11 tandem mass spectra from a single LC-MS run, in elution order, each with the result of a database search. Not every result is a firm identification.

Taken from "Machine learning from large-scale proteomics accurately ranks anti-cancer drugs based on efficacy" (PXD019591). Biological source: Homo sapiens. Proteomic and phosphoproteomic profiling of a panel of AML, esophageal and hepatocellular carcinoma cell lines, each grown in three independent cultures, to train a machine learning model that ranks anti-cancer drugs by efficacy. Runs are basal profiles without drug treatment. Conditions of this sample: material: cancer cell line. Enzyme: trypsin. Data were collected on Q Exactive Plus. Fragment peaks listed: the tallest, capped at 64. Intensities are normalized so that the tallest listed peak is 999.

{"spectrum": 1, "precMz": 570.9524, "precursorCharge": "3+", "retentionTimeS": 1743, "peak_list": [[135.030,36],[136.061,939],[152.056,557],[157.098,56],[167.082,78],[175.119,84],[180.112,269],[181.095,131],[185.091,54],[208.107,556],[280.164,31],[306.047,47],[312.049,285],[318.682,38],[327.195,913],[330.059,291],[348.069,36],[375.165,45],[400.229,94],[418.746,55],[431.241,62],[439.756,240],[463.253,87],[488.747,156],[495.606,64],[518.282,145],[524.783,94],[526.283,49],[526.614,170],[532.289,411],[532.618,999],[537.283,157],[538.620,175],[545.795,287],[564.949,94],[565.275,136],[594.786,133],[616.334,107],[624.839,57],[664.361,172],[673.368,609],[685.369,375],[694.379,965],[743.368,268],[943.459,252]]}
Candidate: QPPSLPDRS(ph)PRPQR
Confidence in the match: probable
Ion assignments: 175.119 -> y1 | 208.107 -> b2-H2O | 318.682 -> y5-NH3++ | 327.195 -> y5++ | 400.229 -> y3 | 439.756 -> y7-H3PO4++ | 488.747 -> y7++ | 545.795 -> y9-H3PO4++ | 564.949 -> parent-H2O+++ | 565.275 -> parent-NH3+++ | 594.786 -> y9++ | 694.379 -> y12-H3PO4++ | 743.368 -> y12++

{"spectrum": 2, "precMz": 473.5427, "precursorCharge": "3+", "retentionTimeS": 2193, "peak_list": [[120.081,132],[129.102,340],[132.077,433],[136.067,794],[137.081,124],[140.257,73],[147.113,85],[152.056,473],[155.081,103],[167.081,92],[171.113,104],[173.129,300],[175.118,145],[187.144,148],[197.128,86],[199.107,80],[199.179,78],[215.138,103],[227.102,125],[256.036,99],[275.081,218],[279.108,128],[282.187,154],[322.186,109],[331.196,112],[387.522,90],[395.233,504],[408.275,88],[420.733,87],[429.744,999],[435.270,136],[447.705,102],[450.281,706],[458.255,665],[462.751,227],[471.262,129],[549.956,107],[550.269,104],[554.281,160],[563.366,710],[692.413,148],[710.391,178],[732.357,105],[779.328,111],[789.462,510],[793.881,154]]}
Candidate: NC(cam)STS(ph)PEIFRK
Confidence in the match: probable
Ion assignments: 120.081 -> imm. F | 129.102 -> y1-H2O | 147.113 -> y1 | 275.081 -> b2 | 282.187 -> y4++ | 395.233 -> y6++ | 429.744 -> y7-H3PO4++ | 450.281 -> y3 | 563.366 -> y4 | 692.413 -> y5 | 789.462 -> y6

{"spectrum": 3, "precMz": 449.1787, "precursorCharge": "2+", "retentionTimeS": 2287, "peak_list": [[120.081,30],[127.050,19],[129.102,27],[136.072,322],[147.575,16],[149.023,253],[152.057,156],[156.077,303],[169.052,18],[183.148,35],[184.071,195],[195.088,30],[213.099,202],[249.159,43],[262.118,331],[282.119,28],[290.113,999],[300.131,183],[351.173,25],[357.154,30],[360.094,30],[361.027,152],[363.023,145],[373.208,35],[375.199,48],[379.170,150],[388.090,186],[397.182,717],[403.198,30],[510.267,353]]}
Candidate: S(ph)GYIPSGH
Confidence in the match: secure
Ion assignments: 127.050 -> b2-H3PO4 | 156.077 -> y1 | 195.088 -> y2-H2O | 213.099 -> y2 | 282.119 -> y3-H2O | 290.113 -> b3-H3PO4 | 300.131 -> y3 | 360.094 -> a3 | 379.170 -> y4-H2O | 388.090 -> b3 | 397.182 -> y4 | 403.198 -> b4-H3PO4 | 510.267 -> y5

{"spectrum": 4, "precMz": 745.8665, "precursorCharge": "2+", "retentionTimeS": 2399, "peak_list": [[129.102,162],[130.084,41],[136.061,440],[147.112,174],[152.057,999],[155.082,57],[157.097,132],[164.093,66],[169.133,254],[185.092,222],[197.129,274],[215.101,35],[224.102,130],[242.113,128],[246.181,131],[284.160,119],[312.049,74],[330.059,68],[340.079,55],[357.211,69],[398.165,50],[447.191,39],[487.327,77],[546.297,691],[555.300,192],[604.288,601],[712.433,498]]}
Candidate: VPSPGSSS(ph)PQLQVK
Confidence in the match: uncertain
Other contenders: VPSPGS(ph)SSPQLQVK [outside chance]; VPSPGSS(ph)SPQLQVK [outside chance]
Positional isomers that this scan does not fully resolve.
Ion assignments for the first candidate: 129.102 -> y1-H2O | 130.084 -> y1-NH3 | 147.112 -> y1 | 155.082 -> int(PG) | 157.097 -> int(PS-CO) | 169.133 -> a2 | 185.092 -> int(PS) | 197.129 -> b2 | 224.102 -> int(SPG-H2O) | 242.113 -> int(SPG) | 246.181 -> y2 | 284.160 -> b3 | 357.211 -> y3-NH3 | 487.327 -> y4 | 555.300 -> y11-H3PO4++ | 604.288 -> y11++ | 712.433 -> y6

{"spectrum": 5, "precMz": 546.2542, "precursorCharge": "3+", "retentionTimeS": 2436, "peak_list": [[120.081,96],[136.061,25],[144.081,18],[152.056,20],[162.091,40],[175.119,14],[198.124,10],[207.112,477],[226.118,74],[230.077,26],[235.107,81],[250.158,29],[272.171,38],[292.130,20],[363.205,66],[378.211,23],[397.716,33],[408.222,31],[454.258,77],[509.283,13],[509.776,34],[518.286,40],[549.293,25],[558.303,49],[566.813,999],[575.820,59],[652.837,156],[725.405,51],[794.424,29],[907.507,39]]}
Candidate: SFGDPQLS(ph)PEARPR
Confidence in the match: secure
Ion assignments: 120.081 -> imm. F | 175.119 -> y1 | 198.124 -> int(PQ-CO) | 207.112 -> a2 | 226.118 -> int(PQ) | 235.107 -> b2 | 250.158 -> y4++ | 272.171 -> y2 | 292.130 -> b3 | 363.205 -> y6++ | 397.716 -> y7-H3PO4++ | 454.258 -> y8-H3PO4++ | 518.286 -> y9-H3PO4++ | 566.813 -> y10-H3PO4++ | 652.837 -> y12-H3PO4++ | 725.405 -> y6 | 794.424 -> y7-H3PO4 | 907.507 -> y8-H3PO4

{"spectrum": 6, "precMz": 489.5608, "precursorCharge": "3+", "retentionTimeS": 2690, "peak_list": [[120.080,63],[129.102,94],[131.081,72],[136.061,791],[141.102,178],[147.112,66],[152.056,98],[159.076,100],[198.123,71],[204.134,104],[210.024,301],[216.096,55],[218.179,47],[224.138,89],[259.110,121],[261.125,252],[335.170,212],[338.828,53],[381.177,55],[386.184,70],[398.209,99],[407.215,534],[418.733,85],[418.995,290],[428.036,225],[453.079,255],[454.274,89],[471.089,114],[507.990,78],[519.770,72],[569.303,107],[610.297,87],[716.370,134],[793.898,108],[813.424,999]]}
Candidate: ASQTS(ph)VPFDHLGK
Confidence in the match: uncertain
Other contenders: ASQT(ph)SVPFDHLGK [uncertain]; AS(ph)QTSVPFDHLGK [outside chance]
Positional isomers that this scan does not fully resolve.
Ion assignments for the first candidate: 120.080 -> imm. F | 129.102 -> y1-H2O | 131.081 -> a2 | 147.112 -> y1 | 159.076 -> b2 | 204.134 -> y2 | 398.209 -> y7-H2O++ | 407.215 -> y7++ | 454.274 -> y4 | 569.303 -> y5 | 610.297 -> int(PFDHL) | 716.370 -> y6 | 813.424 -> y7

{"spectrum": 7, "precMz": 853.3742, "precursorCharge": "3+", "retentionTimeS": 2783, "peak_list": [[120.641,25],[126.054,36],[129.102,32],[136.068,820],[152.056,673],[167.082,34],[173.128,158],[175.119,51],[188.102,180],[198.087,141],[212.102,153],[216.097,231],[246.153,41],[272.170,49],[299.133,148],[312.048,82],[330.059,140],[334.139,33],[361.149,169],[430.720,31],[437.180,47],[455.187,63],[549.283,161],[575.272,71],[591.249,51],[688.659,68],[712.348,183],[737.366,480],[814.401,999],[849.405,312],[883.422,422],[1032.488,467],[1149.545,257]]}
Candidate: NTYPNSSS(ph)PGPGGLGGSVHYATMAR
Confidence in the match: uncertain
Other contenders: NTYPNS(ph)SSPGPGGLGGSVHYATMAR [outside chance]; NTYPNSS(ph)SPGPGGLGGSVHYATMAR [outside chance]
Positional isomers that this scan does not fully resolve.
Ion assignments for the first candidate: 175.119 -> y1 | 188.102 -> a2 | 198.087 -> b2-H2O | 212.102 -> int(PN) | 216.097 -> b2 | 246.153 -> y2 | 299.133 -> int(PNS) | 361.149 -> b3-H2O | 549.283 -> y5 | 575.272 -> y11++ | 712.348 -> y6 | 737.366 -> y15++ | 814.401 -> y17++ | 849.405 -> y7 | 1149.545 -> y11

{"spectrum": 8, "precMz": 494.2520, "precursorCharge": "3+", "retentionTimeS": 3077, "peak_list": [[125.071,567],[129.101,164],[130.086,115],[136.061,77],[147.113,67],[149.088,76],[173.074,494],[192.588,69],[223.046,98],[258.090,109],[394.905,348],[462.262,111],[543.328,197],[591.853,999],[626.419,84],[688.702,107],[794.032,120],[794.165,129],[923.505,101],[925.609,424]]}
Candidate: S(ph)MPC(cam)SVIRPILK
Confidence in the match: probable
Ion assignments: 129.101 -> y1-H2O | 130.086 -> y1-NH3 | 147.113 -> y1 | 258.090 -> int(PC(cam)) | 394.905 -> y10+++ | 543.328 -> y9++ | 591.853 -> y10++ | 925.609 -> y8

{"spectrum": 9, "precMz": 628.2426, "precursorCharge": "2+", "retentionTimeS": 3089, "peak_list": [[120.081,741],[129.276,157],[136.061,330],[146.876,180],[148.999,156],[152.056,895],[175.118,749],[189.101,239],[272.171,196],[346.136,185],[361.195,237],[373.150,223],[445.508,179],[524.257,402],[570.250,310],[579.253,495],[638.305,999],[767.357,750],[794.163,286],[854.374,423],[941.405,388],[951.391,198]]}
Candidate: S(ph)FSSENYWR
Confidence in the match: secure
Ion assignments: 120.081 -> imm. F | 175.118 -> y1 | 361.195 -> y2 | 524.257 -> y3 | 579.253 -> parent-H3PO4++ | 638.305 -> y4 | 854.374 -> y6 | 941.405 -> y7

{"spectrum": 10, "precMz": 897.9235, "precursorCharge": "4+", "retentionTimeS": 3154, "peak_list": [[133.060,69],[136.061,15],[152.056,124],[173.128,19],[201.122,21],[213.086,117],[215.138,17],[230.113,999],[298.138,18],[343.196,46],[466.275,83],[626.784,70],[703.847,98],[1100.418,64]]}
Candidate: VTPDHVQNTATLEITS(ph)PTTESPHSYTSTAVIPN
Confidence in the match: outside chance
Other contenders: VTPDHVQNTATLEITSPTTES(ph)PHSYTSTAVIPN [outside chance]
Positional isomers that this scan does not fully resolve.
Ion assignments for the first candidate: 133.060 -> y1 | 173.128 -> a2 | 201.122 -> b2 | 213.086 -> y2-NH3 | 215.138 -> int(TL) | 230.113 -> y2 | 343.196 -> y3 | 703.847 -> b13++

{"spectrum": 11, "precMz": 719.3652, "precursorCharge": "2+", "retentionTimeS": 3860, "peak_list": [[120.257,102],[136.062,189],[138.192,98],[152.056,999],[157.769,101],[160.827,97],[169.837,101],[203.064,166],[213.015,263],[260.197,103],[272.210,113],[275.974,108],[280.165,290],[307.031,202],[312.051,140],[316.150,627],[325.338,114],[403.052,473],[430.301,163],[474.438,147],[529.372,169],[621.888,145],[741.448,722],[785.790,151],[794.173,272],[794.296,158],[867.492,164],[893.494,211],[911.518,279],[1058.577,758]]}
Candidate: SDLLTS(ph)PDVGLLK
Confidence in the match: favoured
Other contenders: SDLLT(ph)SPDVGLLK [outside chance]
Positional isomers that this scan does not fully resolve.
Ion assignments for the first candidate: 203.064 -> b2 | 260.197 -> y2 | 316.150 -> b3 | 430.301 -> y4 | 529.372 -> y5 | 741.448 -> y7 | 911.518 -> y9-H3PO4